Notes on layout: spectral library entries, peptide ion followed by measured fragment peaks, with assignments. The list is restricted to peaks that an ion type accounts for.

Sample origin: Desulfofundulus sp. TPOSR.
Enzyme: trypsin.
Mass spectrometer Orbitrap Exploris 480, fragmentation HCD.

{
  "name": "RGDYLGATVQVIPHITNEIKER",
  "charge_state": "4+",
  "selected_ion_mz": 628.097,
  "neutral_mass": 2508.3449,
  "mz": [618.841, 780.436, 1236.677, 733.366, 834.415, 662.328, 816.403, 788.947, 889.481, 675.384, 570.314, 228.135, 1002.560, 492.222, 408.705, 724.919, 605.307, 235.120, 933.485, 779.945, 838.484, 458.240, 417.712, 173.129, 101.071, 1061.545, 705.370, 212.104, 1139.620, 327.204, 412.897, 200.140, 610.333, 806.424, 432.258, 175.120, 788.433, 367.187, 1160.618, 201.124, 331.667, 348.206, 905.490, 623.839, 341.220, 522.272, 889.014, 953.532, 545.345, 329.157, 110.072, 1349.756, 623.594, 915.481, 609.835, 467.248, 953.034, 577.311, 303.158, 207.125, 501.785, 559.321, 428.252, 571.807, 674.389, 273.175, 329.186, 230.114, 526.299, 183.114, 155.083, 136.077, 173.093, 1273.702, 561.800, 531.271],
  "intensity": [100, 38, 33, 32, 30, 28, 25, 23, 21, 20, 17, 16, 15, 15, 14, 14, 14, 13, 11, 11, 10, 10, 10, 9, 8, 7, 6, 6, 6, 6, 6, 5, 5, 5, 5, 4, 4, 4, 4, 4, 4, 4, 4, 3, 3, 3, 3, 3, 3, 3, 3, 3, 2, 2, 2, 2, 2, 2, 2, 2, 2, 2, 2, 2, 2, 2, 2, 2, 2, 2, 2, 1, 1, 1, 1, 1],
  "ion": ["y10++", "y13-NH3++", "y10", "b7", "b8", "b6", "b8-H2O", "y13++", "y7", "y11++", "y9++", "int VQ", "y8", "b4", "b8-H2O++", "y12++", "b5", "int PH", "b9", "y13-H2O++", "y14++", "b9-H2O++", "b8++", "int TV-CO", "imm. Q", "b10", "a7", "int GAT-H2O", "y9", "int VQV", "y10+++", "int VQ-CO", "y10-NH3++", "a8", "y3", "y1", "y6", "b7++", "b11", "int TV", "b6++", "int IPH", "a9", "parent-NH3++++", "int QVI", "b10-H2O++", "y15++", "y17++ M+1", "y4", "b3", "imm. H", "y11", "parent-H2O++++", "b9-H2O", "y10-H2O++", "b9++", "y17++", "a5", "b5++", "int PH-CO", "y8++", "y14+++", "int TVQV", "b11-H2O++", "y5", "y4++", "y5-NH3++", "int GAT", "y13+++", "int TV-H2O", "int AT-H2O", "imm. Y", "int AT", "b12", "y9-NH3++", "b10++"]
}
P(correct): 99%

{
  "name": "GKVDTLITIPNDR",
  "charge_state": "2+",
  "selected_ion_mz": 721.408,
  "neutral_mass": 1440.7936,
  "mz": [712.893, 828.463, 715.378, 501.245, 175.120, 1157.617, 186.124, 941.550, 1256.697, 1042.601, 614.337, 712.402, 1267.699, 285.195, 400.223, 1139.636, 267.183, 727.442, 596.347, 1140.603, 112.088, 157.110, 484.213, 158.094, 129.114, 483.253, 1239.682, 429.236, 316.152, 169.098],
  "intensity": [100, 92, 78, 74, 69, 66, 49, 48, 43, 37, 35, 26, 21, 20, 17, 15, 13, 11, 10, 9, 9, 8, 8, 7, 7, 6, 6, 5, 5, 5],
  "ion": ["parent-NH3++", "y7", "y6", "y4", "y1", "y10", "b2", "y8", "y11", "y9", "y5", "parent-H2O++", "b12", "b3", "b4", "y10-H2O", "b3-H2O", "b7", "b6-H2O", "y10-NH3", "imm. R-NH3", "y1-H2O", "y4-NH3", "y1-NH3", "imm. R", "b5-H2O", "y11-NH3", "int VDTL", "int VDT", "b2-NH3"]
}
P(correct): 99%

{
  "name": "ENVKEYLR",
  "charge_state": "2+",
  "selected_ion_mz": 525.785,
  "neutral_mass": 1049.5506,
  "mz": [516.779, 708.407, 580.310, 244.094, 451.269, 807.475, 175.119, 226.083, 461.262, 354.708, 102.055, 404.239, 582.285, 288.204, 136.076, 452.746, 343.162, 228.172, 158.092, 216.098, 691.380, 325.149, 745.347, 227.065, 346.190, 600.299, 563.281],
  "intensity": [100, 68, 66, 37, 31, 28, 27, 15, 13, 11, 11, 9, 7, 7, 6, 6, 5, 5, 4, 4, 3, 3, 3, 3, 3, 2, 2],
  "ion": ["parent-H2O++", "y5", "y4", "b2", "y3", "y6", "y1", "b2-H2O", "y7++", "y5++", "a1", "y6++", "b5-H2O", "y2", "imm. Y", "y7-NH3++", "b3", "int VK", "y1-NH3", "a2", "y5-NH3", "b3-H2O", "b6-H2O", "b2-NH3", "y5-NH3++", "b5", "y4-NH3"]
}
P(correct): 99%

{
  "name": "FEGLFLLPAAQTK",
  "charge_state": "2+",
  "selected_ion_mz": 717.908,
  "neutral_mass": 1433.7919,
  "mz": [615.348, 988.586, 334.141, 728.434, 841.518, 120.081, 277.119, 249.125, 1158.693, 368.193, 318.182, 566.302, 707.384, 261.160, 431.266, 300.157, 376.222, 429.215, 248.161, 1101.669, 597.336, 594.298, 469.243, 598.322, 518.296, 102.056, 710.421, 374.246, 358.212, 970.583, 129.103, 233.165],
  "intensity": [100, 49, 48, 41, 34, 32, 29, 25, 20, 10, 7, 5, 5, 5, 5, 5, 5, 4, 4, 4, 4, 4, 4, 3, 3, 3, 2, 2, 2, 2, 2, 2],
  "ion": ["y6", "y9", "b3", "y7", "y8", "imm. F", "b2", "a2", "y11", "int PAAQ", "int GLF", "a5", "b6", "int LF", "int GLFL", "int EGL", "y3", "b4-H2O", "y2", "y10", "y6-H2O", "b5", "int PAAQT", "y6-NH3", "y5", "imm. E", "y7-H2O", "int LFL", "y3-H2O", "y9-H2O", "y1-H2O", "int LF-CO"]
}
P(correct): 99%